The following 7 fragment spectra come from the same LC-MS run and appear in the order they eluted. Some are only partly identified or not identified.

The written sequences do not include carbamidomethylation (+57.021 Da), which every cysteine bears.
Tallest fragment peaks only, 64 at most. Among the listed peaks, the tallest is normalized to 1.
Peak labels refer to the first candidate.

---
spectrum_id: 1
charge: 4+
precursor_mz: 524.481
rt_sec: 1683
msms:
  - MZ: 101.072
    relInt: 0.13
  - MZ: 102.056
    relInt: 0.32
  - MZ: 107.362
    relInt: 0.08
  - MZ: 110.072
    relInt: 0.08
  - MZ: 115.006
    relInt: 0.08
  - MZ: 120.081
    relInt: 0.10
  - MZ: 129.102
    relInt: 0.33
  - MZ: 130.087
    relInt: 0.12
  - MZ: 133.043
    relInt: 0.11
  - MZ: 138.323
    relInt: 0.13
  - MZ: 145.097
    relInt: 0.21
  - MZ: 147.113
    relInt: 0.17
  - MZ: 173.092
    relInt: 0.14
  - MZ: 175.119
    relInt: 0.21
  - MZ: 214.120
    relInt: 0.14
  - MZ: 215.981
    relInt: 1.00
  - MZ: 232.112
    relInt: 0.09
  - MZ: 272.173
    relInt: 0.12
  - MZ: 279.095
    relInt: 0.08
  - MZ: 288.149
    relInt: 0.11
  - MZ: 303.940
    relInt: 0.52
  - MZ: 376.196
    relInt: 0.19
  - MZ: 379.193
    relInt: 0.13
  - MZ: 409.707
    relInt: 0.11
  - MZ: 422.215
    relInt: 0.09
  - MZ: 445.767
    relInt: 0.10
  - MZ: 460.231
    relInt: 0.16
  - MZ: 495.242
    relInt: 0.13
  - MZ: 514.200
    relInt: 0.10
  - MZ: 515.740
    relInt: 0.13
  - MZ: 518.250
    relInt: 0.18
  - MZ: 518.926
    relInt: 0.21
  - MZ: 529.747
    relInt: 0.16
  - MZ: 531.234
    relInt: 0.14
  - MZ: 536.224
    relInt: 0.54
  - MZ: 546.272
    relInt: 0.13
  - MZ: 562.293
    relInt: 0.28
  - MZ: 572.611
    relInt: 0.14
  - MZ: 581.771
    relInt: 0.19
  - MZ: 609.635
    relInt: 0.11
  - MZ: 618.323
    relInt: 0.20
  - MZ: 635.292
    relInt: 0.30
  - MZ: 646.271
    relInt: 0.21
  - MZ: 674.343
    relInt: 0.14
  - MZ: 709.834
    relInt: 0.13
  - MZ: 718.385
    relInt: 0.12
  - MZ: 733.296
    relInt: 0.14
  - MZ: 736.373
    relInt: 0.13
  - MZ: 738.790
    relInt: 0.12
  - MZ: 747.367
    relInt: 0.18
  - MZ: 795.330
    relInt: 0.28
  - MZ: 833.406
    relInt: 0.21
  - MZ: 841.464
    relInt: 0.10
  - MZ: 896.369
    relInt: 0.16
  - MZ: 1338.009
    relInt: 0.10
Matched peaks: 175.12 [y1 +R]; 618.32 [y5]; 747.37 [y6 +E]; 409.71 [y7++ +A]; 460.23 [y8++ +T]; 581.77 [y10++ +NE]; 288.15 [b2 +RM]; 531.23 [b4 +QN[Deamidated]]; 646.27 [b5 +D]; 733.30 [b6 +S]; 515.74 [y9-H2O++]; 101.07 [immonium Q]; 102.06 [immonium E]
Suggested sequence: RMQN[Deamidated]DSAENETAEGEEKR - 90%; else RMQ[Deamidated]NDSAENETAEGEEKR - 10%
The site of the modification is ambiguous.
Molecular formula: C80H131N27O37S

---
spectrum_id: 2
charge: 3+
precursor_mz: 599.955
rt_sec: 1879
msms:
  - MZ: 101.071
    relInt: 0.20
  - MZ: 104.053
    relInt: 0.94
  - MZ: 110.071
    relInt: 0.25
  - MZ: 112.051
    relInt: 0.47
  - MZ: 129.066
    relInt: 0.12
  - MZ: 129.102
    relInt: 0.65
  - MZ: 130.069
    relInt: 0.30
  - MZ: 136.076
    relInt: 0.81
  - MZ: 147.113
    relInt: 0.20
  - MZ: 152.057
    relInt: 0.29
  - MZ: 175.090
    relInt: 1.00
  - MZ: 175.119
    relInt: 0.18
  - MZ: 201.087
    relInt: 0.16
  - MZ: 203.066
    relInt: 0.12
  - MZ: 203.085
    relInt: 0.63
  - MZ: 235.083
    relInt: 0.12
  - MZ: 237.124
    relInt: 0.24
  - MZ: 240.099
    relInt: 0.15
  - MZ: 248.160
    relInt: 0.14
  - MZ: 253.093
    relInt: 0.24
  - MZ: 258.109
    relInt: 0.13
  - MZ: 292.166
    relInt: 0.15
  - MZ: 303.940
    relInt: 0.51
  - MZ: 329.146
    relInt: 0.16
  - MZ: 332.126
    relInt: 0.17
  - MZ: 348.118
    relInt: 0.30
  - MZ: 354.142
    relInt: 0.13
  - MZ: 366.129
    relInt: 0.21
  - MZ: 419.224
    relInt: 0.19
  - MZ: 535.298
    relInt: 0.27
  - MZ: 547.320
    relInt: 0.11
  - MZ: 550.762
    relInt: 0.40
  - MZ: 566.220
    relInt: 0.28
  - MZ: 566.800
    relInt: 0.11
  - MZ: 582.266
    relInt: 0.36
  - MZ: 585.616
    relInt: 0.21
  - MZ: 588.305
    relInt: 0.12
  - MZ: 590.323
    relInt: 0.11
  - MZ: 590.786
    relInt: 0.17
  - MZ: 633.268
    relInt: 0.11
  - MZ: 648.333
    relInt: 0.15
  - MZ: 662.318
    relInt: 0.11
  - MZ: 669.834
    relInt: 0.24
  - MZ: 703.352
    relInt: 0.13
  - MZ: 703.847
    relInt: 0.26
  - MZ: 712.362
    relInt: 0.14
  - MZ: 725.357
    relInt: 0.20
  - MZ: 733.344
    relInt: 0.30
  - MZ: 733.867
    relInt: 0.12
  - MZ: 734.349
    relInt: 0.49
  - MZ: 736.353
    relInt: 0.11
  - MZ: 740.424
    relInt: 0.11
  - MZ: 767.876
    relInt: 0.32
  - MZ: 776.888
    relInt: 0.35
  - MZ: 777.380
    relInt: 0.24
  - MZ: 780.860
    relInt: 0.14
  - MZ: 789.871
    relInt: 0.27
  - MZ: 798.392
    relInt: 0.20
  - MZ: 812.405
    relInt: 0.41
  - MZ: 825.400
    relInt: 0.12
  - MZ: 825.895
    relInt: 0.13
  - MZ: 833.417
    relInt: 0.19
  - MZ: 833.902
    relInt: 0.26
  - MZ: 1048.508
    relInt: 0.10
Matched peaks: 147.11 [y1 +K]; 248.16 [y2 +T]; 419.22 [y4 +GN]; 547.32 [y5 +K]; 588.31 [y10++]; 669.83 [y11++ +Y]; 733.87 [y12++ +Q]; 798.39 [y13++ +E]; 833.90 [y14++ +A]; 203.09 [b2 +MA]; 332.13 [b3 +E]; 129.10 [y1-H2O]; 725.36 [y12-NH3++]; 789.87 [y13-NH3++]; 825.40 [y14-NH3++]; 175.09 [a2]; 329.15 [int. AEQ]; 101.07 [immonium Q]; 104.05 [immonium M]; 136.08 [immonium Y]; 825.90 [y14-NH3++ iso1]
Suggested sequence: MAEQYK[Carbamyl]EQAEKGNTK - 50%; else MAEQYKEQAEK[Carbamyl]GNTK - 35%
The site of the modification is ambiguous.

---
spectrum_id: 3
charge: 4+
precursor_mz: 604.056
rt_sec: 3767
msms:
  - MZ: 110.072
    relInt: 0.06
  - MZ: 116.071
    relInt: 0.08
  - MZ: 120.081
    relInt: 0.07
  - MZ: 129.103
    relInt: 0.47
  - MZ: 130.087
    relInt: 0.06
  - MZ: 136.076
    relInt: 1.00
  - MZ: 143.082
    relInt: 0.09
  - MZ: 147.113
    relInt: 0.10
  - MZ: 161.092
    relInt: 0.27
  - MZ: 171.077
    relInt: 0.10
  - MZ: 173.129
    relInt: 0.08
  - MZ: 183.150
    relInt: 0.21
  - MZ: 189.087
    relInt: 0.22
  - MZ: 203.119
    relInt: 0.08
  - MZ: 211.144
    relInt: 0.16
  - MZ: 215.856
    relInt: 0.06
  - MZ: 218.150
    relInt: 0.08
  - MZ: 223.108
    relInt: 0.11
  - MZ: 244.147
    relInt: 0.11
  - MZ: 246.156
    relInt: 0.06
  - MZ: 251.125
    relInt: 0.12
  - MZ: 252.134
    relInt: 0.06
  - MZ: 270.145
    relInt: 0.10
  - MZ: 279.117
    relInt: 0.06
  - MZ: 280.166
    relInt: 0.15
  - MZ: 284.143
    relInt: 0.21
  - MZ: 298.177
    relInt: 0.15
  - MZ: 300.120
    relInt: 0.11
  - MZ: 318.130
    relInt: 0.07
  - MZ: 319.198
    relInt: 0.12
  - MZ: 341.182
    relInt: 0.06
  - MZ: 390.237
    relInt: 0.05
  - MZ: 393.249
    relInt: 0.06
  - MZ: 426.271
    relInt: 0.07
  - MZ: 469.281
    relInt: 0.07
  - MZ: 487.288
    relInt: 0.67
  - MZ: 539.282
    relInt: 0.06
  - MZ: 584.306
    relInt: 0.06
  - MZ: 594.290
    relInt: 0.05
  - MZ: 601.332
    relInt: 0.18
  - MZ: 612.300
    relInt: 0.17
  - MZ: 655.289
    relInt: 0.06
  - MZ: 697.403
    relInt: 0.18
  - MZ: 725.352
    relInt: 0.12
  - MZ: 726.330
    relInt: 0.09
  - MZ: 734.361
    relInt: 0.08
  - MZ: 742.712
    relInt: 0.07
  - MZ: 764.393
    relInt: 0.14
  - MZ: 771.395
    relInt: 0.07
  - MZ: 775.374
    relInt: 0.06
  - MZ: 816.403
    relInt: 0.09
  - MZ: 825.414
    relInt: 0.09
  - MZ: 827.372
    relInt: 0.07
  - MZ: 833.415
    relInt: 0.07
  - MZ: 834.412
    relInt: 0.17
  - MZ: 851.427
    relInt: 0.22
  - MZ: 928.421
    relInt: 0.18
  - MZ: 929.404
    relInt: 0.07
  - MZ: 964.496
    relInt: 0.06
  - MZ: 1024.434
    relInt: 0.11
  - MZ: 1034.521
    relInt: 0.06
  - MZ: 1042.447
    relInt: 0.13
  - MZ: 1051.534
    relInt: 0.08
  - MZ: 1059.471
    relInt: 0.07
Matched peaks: 147.11 [y1 +K]; 218.15 [y2 +A]; 319.20 [y3 +T]; 390.24 [y4 +A]; 487.29 [y5 +P]; 244.15 [y5++]; 601.33 [y6 +N]; 764.39 [y7 +Y]; 851.43 [y8 +S]; 1051.53 [y10 +SI]; 771.40 [y22+++]; 189.09 [b2 +TS]; 318.13 [b3 +E]; 1024.43 [b10]; 725.35 [b14++]; 825.41 [b16++ +IS]; 129.10 [y1-H2O]; 130.09 [y1-NH3]; 469.28 [y5-H2O]; 584.31 [y6-NH3]; 833.42 [y8-H2O]; 1034.52 [y10-NH3]; 171.08 [b2-H2O]; 300.12 [b3-H2O]; 816.40 [b16-H2O++]; 161.09 [a2]; 183.15 [int. PL-CO]; 211.14 [int. PL]; 252.13 [int. PAT-H2O]; 270.15 [int. PAT]; 280.17 [int. PLS-H2O]; 298.18 [int. PLS]; 341.18 [int. PATA]; 426.27 [int. SLKP]; 110.07 [immonium H]; 136.08 [immonium Y]
Suggested sequence: TSEANHD[Dehydrated]SSLKPLSISYNPATAK - 30%; else TSEANHDSSLKPLS[Dehydrated]ISYNPATAK - 20%; else TSEANHDS[Dehydrated]SLKPLSISYNPATAK - 15%; else TSEANHDSS[Dehydrated]LKPLSISYNPATAK - 15%
The site of the modification is ambiguous.

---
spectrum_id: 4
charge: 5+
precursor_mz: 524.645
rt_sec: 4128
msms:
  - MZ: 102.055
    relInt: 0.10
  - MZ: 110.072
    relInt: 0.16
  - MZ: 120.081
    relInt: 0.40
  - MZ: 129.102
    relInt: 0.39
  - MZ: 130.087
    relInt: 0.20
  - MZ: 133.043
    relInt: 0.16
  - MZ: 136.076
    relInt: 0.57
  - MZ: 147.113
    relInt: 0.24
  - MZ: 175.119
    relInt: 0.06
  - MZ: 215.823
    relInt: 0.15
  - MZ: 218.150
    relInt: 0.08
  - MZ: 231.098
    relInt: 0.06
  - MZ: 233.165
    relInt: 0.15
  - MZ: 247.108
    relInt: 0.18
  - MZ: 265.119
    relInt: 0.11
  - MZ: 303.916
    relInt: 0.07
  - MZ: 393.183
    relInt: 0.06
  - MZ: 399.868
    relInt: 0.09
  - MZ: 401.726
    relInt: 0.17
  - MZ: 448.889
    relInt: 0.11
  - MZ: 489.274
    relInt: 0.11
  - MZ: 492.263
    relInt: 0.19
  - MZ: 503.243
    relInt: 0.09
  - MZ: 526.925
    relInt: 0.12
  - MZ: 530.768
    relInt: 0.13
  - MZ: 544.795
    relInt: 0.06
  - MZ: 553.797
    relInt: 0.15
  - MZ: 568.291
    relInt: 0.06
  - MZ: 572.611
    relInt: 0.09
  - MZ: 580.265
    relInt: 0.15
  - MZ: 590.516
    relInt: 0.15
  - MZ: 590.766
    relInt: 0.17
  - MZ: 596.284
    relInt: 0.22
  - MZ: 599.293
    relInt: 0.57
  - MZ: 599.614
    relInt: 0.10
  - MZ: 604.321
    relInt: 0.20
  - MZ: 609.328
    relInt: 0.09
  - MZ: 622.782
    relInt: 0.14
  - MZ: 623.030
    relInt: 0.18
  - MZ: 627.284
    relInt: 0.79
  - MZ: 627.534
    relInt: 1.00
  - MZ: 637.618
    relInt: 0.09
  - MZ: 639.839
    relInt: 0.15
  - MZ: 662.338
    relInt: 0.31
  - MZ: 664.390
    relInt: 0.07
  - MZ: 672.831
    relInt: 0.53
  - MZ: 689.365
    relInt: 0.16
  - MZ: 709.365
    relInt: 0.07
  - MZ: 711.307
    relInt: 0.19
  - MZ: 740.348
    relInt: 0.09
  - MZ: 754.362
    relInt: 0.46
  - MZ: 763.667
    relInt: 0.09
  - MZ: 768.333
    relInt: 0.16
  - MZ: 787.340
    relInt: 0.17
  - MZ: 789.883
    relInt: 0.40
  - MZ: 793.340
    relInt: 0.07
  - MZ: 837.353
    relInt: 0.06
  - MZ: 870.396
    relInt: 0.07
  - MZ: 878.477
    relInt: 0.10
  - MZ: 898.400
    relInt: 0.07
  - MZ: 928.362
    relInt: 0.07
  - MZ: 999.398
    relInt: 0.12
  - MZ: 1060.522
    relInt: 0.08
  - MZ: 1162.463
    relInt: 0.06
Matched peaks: 147.11 [y1 +K]; 218.15 [y2 +A]; 401.73 [y7++]; 1060.52 [y9 +EE]; 530.77 [y9++]; 599.29 [y10++ +H]; 399.87 [y10+++]; 672.83 [y11++ +F]; 448.89 [y11+++]; 754.36 [y12++ +Y]; 503.24 [y12+++]; 789.88 [y13++ +A]; 526.93 [y13+++]; 580.27 [y14+++ +C]; 898.40 [y15++ +G]; 637.62 [y16+++ +N[Deamidated]]; 709.37 [b5]; 763.67 [b18+++]; 129.10 [y1-H2O]; 130.09 [y1-NH3]; 233.17 [a2]; 596.28 [int. FRYE]; 102.06 [immonium E]; 110.07 [immonium H]; 120.08 [immonium F]; 133.04 [immonium C(cam)]; 136.08 [immonium Y]
Suggested sequence: IFRYEN[Deamidated]GCAYFHEEEREGLAK - 95%
Molecular formula: C116H167N31O37S

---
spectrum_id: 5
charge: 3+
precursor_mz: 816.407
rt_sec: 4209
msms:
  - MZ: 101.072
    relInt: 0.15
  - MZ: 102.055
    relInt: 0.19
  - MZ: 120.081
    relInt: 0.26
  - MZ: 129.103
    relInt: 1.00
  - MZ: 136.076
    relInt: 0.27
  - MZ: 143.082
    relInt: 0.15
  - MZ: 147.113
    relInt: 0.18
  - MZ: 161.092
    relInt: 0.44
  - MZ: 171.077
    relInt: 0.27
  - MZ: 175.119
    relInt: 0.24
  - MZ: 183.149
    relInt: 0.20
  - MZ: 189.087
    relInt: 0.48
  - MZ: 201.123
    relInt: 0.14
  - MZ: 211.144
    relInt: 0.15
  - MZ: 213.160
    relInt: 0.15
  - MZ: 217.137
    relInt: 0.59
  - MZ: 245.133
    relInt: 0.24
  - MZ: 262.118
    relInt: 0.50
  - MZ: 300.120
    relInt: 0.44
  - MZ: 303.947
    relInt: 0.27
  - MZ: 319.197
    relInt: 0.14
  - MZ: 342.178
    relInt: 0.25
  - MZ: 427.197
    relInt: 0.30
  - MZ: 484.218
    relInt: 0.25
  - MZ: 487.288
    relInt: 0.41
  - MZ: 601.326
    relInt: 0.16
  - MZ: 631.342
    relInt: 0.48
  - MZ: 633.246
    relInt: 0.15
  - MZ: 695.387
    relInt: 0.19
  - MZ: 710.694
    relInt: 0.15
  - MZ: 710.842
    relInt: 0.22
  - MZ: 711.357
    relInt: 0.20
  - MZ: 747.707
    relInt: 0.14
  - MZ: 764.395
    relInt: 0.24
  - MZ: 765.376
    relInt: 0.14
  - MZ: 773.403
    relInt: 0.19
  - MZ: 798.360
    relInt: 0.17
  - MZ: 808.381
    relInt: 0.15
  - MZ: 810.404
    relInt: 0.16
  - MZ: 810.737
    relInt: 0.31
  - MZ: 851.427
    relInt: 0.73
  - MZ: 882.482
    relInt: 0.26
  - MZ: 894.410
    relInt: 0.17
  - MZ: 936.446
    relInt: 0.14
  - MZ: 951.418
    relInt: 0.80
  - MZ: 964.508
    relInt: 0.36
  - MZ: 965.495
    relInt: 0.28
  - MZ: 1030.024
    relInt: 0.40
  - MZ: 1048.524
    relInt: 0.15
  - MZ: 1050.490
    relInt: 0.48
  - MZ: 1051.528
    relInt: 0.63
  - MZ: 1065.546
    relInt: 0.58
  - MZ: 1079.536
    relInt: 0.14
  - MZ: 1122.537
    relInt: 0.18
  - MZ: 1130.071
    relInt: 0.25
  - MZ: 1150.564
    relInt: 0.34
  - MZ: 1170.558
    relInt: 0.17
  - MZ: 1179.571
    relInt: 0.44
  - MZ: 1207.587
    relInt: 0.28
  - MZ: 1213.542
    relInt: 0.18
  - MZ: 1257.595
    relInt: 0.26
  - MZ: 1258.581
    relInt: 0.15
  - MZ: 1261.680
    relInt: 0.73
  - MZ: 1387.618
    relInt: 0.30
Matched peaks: 147.11 [y1 +K]; 319.20 [y3 +TA]; 487.29 [y5 +PA]; 601.33 [y6 +N]; 764.40 [y7 +Y]; 851.43 [y8 +S]; 964.51 [y9 +I]; 1261.68 [y12 +PLS]; 631.34 [y12++]; 695.39 [y13++ +K]; 1030.02 [y19++]; 1065.55 [y20++ +A]; 710.69 [y20+++]; 1130.07 [y21++ +E]; 189.09 [b2 +TS]; 129.10 [y1-H2O]; 201.12 [y2-NH3]; 171.08 [b2-H2O]; 300.12 [b3-H2O]; 161.09 [a2]; 810.40 [prec-H2O+++]; 810.74 [prec-NH3+++]; 183.15 [int. PL-CO]; 211.14 [int. PL]; 102.06 [immonium E]; 136.08 [immonium Y]
Suggested sequence: TSEANH[Oxidation]DSSLKPLSISYNPATAK - 65%

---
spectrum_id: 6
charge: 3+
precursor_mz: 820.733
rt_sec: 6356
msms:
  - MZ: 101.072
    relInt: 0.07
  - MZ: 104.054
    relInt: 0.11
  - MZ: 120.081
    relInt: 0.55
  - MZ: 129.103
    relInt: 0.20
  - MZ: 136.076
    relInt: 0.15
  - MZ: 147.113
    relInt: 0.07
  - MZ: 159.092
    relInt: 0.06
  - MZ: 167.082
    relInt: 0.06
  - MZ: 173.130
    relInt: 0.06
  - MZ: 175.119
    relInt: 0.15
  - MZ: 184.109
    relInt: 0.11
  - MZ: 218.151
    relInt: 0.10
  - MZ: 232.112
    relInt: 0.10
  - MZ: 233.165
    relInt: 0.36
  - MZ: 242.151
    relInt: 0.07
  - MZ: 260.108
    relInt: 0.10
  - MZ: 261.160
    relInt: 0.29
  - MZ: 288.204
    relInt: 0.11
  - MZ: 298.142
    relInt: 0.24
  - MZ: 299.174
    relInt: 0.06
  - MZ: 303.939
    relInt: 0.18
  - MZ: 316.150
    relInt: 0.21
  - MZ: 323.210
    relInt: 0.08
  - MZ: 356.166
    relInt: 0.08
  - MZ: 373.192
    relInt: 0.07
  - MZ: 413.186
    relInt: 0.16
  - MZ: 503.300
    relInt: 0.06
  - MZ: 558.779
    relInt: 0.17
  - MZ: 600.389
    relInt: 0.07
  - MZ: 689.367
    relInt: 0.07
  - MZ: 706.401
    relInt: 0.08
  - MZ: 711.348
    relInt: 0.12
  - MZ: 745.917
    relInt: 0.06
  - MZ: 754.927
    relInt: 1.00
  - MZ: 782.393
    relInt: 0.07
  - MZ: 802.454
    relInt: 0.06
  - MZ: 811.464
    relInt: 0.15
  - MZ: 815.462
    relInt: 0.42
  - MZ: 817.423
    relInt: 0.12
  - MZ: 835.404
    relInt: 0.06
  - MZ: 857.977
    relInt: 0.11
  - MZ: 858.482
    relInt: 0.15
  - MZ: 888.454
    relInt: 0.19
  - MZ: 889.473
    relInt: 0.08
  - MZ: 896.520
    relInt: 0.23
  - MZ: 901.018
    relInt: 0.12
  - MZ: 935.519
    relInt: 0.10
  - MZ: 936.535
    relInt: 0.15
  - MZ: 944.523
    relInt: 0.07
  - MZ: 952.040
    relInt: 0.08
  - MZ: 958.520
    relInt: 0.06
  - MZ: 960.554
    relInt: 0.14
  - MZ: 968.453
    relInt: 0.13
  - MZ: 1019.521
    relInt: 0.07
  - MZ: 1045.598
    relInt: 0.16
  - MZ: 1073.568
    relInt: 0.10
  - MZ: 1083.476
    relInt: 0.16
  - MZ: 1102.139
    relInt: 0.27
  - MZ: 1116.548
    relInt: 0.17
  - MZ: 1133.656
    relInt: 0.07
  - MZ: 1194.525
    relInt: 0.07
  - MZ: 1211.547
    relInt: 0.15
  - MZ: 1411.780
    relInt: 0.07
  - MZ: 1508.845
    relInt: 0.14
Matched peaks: 147.11 [y1 +K]; 218.15 [y2 +A]; 503.30 [y4 +WV]; 689.37 [y6 +AD]; 817.42 [y7 +Q]; 888.45 [y8 +A]; 1116.55 [y10 +PM]; 558.78 [y10++]; 261.16 [b2 +FL]; 129.10 [y1-H2O]; 968.45 [y17-H2O++]; 233.17 [a2]; 101.07 [immonium Q]; 104.05 [immonium M]; 120.08 [immonium F]; 159.09 [immonium W]
Suggested sequence: FLFVDKNFMN[Deamidated]SPMAQADWVAK - 40%; else FLFVDKN[Deamidated]FMNSPMAQADWVAK - 25%; else FLFVDKNFMNSPMAQADWVAK selected as M+1 - 20%

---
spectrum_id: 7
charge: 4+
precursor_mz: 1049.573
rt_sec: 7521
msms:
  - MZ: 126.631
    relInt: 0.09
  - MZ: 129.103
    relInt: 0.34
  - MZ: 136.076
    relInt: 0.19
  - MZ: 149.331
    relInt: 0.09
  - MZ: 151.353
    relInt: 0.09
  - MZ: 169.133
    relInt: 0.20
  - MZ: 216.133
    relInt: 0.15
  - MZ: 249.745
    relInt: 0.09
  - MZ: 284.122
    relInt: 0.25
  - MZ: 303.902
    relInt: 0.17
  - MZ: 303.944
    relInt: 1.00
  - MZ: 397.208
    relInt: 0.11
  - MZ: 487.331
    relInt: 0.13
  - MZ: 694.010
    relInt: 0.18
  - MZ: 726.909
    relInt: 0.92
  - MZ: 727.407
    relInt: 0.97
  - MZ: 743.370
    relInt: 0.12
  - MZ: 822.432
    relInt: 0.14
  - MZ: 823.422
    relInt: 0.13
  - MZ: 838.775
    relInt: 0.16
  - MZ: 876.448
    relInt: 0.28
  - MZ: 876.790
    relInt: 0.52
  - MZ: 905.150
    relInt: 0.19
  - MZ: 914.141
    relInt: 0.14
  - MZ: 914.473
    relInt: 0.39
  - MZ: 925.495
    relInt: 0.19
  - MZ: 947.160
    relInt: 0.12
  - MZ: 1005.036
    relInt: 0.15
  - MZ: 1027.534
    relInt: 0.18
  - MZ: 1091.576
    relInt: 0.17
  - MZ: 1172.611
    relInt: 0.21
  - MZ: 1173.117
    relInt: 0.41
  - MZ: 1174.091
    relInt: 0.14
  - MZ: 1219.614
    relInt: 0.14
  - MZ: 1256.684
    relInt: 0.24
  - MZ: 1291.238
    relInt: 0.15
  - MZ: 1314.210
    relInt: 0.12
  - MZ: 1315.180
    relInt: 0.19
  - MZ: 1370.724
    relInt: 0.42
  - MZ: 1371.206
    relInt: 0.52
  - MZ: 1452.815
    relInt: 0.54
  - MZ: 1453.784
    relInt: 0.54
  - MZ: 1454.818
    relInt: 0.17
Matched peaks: 487.33 [y4]; 1256.68 [y11]; 1452.82 [y13 +PV]; 726.91 [y13++]; 216.13 [b2 +SK]; 1091.58 [b20++]; 1173.12 [b21++ +Y]; 876.79 [b24+++ +PAD]; 1371.21 [b25++ +I]; 914.47 [b25+++]; 129.10 [y1-H2O]; 284.12 [int. PAD]; 397.21 [int. PADI]; 136.08 [immonium Y]; 727.41 [y13++ iso1]
Suggested sequence: SKESDIMTTN[Deamidated]GVIHVVDKLLYPADIPVGNDQLLELLNK selected as M+2 - 55%; else SKESDIMTTNGVIHVVDKLLYPADIPVGNDQLLELLNK selected as M+3 - 5%
Deamidation and a 13C precursor both add about 1 Da.

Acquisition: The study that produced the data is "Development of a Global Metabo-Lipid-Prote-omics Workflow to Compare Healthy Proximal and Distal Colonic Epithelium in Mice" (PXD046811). Sample species: Mus musculus. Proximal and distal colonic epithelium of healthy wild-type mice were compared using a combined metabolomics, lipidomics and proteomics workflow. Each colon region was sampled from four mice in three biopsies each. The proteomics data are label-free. Protease used: trypsin. Fragmentation by HCD; spectra measured on Q Exactive HF-X.